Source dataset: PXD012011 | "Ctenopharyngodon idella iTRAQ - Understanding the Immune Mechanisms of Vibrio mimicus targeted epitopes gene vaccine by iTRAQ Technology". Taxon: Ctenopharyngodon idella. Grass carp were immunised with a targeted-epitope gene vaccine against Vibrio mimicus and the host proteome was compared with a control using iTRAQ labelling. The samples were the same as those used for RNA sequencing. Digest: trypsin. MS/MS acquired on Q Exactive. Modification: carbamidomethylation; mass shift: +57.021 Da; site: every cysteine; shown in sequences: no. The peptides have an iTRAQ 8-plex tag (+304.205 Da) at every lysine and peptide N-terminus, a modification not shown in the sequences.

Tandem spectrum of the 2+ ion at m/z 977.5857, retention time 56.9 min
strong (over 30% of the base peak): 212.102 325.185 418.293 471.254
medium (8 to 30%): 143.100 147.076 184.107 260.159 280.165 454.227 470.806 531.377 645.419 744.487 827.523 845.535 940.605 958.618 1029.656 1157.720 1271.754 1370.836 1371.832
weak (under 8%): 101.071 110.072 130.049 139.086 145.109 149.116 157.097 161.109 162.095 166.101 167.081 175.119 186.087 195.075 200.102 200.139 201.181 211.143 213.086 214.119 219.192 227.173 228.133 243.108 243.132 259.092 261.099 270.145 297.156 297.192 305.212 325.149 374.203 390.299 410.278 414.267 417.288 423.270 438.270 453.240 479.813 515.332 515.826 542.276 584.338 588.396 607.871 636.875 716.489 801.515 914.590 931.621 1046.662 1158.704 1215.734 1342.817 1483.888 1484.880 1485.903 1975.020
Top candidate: LLGGVTIAQGGVLPNIQ - 0.99
Modifications: only the fixed ones
Molecular formula: C81[13C]7H152N23[15N]O25
Theoretical neutral mass: 1953.1566 Da
Matched intensity: 77%
Backbone bonds with an ion: 15 of 16
Protein match: Histone H2A (A0A068L824)
Position in protein: 97-113
Protein's organism: Ctenopharyngodon idella
Observed mass: 1953.157 Da
Specificity: one end was not made by the enzyme
Identified fragments: {"101.071": "Imm-Q", "130.049": "y1-NH3", "147.076": "y1", "157.097": "int(GV)", "184.107": "int(PN-CO)", "186.087": "int(QG)", "200.102": "int(AQ)", "200.139": "int(NI-CO)", "211.143": "int(LP)", "212.102": "int(PN)", "214.119": "int(GGV)", "228.133": "int(NI)", "243.108": "int(QGG)", "243.132": "y2-NH3", "260.159": "y2", "305.212": "whole tag", "325.185": "int(LPN)", "374.203": "y3", "390.299": "a1", "418.293": "b1", "438.270": "int(LPNI)", "453.240": "y4-H2O", "454.227": "y4-NH3", "471.254": "y4", "531.377": "b2", "584.338": "y5", "588.396": "b3", "645.419": "b4", "716.489": "a5", "744.487": "b5", "827.523": "b6-H2O", "845.535": "b6", "940.605": "b7-H2O", "958.618": "b7", "1029.656": "b8", "1157.720": "b9", "1271.754": "b11", "1370.836": "b12", "1371.832": "b12 isotope"}